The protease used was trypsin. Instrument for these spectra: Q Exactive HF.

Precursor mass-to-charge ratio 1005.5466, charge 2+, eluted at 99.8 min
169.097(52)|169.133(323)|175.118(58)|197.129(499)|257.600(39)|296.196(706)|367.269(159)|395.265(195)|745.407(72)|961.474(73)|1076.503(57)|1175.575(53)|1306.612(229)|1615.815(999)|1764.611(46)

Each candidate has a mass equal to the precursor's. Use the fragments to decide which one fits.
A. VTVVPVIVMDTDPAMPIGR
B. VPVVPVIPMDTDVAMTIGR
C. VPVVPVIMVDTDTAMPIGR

Choice C (VPVVPVIMVDTDTAMPIGR).

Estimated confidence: almost certain
Peak identities: y1 (175.118), y7 (745.407), y9 (961.474), y10 (1076.503), y11 (1175.575), y12 (1306.612), y15 (1615.815), b2 (197.129), b3 (296.196), b4 (395.265), a2 (169.133), a4 (367.269)